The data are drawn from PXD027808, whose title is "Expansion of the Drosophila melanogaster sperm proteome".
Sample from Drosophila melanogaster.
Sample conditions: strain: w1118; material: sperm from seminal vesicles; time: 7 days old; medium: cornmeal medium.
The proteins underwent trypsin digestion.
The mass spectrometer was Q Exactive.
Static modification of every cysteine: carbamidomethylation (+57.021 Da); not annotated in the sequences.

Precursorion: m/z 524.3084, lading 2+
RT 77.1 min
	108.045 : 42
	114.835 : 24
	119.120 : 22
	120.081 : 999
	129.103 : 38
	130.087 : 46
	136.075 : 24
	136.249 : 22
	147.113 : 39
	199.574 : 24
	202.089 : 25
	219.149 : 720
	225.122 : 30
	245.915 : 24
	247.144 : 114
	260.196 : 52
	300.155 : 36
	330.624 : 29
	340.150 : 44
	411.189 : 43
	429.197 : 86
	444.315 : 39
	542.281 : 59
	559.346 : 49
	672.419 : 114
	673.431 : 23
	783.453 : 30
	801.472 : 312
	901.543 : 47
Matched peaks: 147.113 y1 +K | 260.196 y2 +I | 444.315 y4 +AL | 559.346 y5 +D | 801.472 y7 +EL | 247.144 b2 +FV | 129.103 y1-H2O | 130.087 y1-NH3 | 783.453 y7-H2O | 219.149 a2 | 300.155 internal LDA | 429.197 internal ELDA | 120.081 immonium F
Top hit: FVELDALIK 99%
Formula: C50H82N10O14 | Precursor error: +1.0 ppm | Bonds covered: 5 of 8 | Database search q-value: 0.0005 | From protein: MIP05510p (CG12973, Q9VP43) | Position in protein: 1028-1036 | Neutral mass: 1046.602 Da | Residues the ladder does not order: F1-V2, E3-L4, A6-L7